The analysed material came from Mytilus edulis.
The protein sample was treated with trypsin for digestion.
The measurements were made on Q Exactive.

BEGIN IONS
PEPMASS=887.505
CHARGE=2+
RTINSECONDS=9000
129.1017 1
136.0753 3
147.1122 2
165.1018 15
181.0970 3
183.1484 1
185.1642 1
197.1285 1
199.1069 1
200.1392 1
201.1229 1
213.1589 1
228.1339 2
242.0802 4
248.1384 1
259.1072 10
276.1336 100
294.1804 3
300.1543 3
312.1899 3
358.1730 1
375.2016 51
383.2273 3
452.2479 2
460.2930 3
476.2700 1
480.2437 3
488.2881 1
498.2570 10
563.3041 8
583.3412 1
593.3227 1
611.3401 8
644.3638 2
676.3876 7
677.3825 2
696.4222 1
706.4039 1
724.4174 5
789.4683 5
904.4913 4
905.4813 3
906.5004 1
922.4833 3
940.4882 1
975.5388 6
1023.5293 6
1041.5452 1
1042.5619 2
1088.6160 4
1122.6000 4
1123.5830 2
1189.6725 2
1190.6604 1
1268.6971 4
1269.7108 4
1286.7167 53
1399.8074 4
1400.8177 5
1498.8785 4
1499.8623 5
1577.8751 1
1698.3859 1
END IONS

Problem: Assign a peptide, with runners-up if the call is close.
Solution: {"FQVIPTLADILSETVK": "99%"}

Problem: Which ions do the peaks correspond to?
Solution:
y1-H2O	129.10
y1	147.11
internal PT-H2O	181.10
internal VI-CO	185.16
internal PT	199.11
internal QV-CO	200.14
internal LS	201.12
internal VI	213.16
internal QV	228.13
a2	248.14
b2-NH3	259.11
b2	276.13
internal IPT-H2O	294.18
internal LAD	300.15
internal IPT	312.19
b3-NH3	358.17
b3	375.20
internal PTLA	383.23
a4	460.29
y4	476.27
b4	488.29
internal PTLAD	498.26
y5	563.30
internal PTLADI	611.34
y6	676.39
y7	789.47
y8	904.49
y9	975.54
y10	1088.62
y11	1189.67
y12-H2O	1268.70
y12-H2O isotope	1269.71
y12	1286.72
y13	1399.81
y13 isotope	1400.82
y14	1498.88

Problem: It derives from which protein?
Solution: V-type proton ATPase subunit H (MEDL_20398, A0A8S3RBV9), residues 239 to 254.